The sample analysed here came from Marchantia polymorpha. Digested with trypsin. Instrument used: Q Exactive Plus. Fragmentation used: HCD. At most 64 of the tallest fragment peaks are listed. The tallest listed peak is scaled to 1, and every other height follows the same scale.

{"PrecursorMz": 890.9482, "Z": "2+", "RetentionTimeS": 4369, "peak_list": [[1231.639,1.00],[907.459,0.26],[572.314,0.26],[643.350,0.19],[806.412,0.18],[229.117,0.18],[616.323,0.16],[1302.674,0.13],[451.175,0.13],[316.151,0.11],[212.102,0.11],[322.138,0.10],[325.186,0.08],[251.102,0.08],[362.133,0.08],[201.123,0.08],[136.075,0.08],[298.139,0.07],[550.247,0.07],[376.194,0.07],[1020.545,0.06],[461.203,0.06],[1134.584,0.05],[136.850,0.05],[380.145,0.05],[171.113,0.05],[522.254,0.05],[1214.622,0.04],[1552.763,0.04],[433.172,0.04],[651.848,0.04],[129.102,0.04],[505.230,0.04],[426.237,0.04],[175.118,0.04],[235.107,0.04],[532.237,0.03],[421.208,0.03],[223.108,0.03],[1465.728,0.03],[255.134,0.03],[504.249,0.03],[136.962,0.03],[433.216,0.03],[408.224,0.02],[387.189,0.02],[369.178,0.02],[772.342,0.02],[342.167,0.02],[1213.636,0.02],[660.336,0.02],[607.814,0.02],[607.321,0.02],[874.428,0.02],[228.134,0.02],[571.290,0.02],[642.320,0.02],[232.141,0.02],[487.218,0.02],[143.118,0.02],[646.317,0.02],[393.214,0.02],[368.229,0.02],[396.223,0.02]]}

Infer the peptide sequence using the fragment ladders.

Precursor: m/z 890.9482; charge: 2+; neutral mass: 1779.882 Da.

With water plus a proton (19.018) as the starting point, the y ladder from the C-terminus reads:
y1 175.118: +156.100 = R
y2 232.141: +57.023 = G
y4 376.194: +144.053 = perhaps G + S (order unknown)
y6 572.314: +196.120 = perhaps P + V (order unknown)
y7 643.350: +71.036 = A
y8 806.412: +163.062 = Y
y9 907.459: +101.047 = T
y10 1020.545: +113.086 = L/I
y11 1134.584: +114.039 = N
y12 1231.639: +97.055 = P
y13 1302.674: +71.035 = A
y14 1465.728: +163.054 = Y
y15 1552.763: +87.035 = S
Delta mass, final y ion to intact peptide (MH+): 228.13 = perhaps D + L/I, or E + V (order unknown)

Stepping through the b ions from the N-terminus, beginning from a proton (1.007):
b2 229.117: +228.110 = perhaps D + L/I, or E + V, or M + P (order unknown)
b3 316.151: +87.034 = S
b5 550.247: +234.096 = perhaps A + Y, or F + S, or H + P (order unknown)
b ion 874.428: +324.181 = unidentified residues

Result: [228.110 Da]SYAPNLTYA[196.120 Da][144.053 Da]GR, incomplete where a mass is shown. L = Leu or Ile.

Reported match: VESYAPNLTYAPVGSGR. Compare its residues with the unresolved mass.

228.110 Da is VE, whose residues add up to 228.111.
196.120 Da is PV, whose residues add up to 196.121.
144.053 Da is GS, whose residues add up to 144.053.
Peptide mass: 1779.879 Da (calculated).

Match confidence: 0.99
Fragment ions: 136.075 is imm. Y | 175.118 is y(1)+ | 201.123 is a(2)+ | 212.102 is PN internal | 223.108 is SY-CO internal | 228.134 is NL internal | 229.117 is b(2)+ | 232.141 is y(2)+ | 235.107 is YA internal | 251.102 is SY internal | 298.139 is b(3)-H2O+ | 316.151 is b(3)+ | 322.138 is SYA internal | 325.186 is PNL internal | 362.133 is ESY-H2O internal | 376.194 is y(4)+ | 380.145 is ESY internal | 396.223 is APNL internal | 461.203 is b(4)-H2O+ | 522.254 is a(5)+ | 532.237 is b(5)-H2O+ | 550.247 is b(5)+ | 572.314 is y(6)+ | 607.321 is y(12)-H2O++ | 607.814 is y(12)-NH3++ | 616.323 is y(12)++ | 643.350 is y(7)+ | 651.848 is y(13)++ | 660.336 is PNLTYA internal | 806.412 is y(8)+ | 874.428 is b(8)+ | 907.459 is y(9)+ | 1020.545 is y(10)+ | 1134.584 is y(11)+ | 1213.636 is y(12)-H2O+ | 1214.622 is y(12)-NH3+ | 1231.639 is y(12)+ | 1302.674 is y(13)+ | 1465.728 is y(14)+ | 1552.763 is y(15)+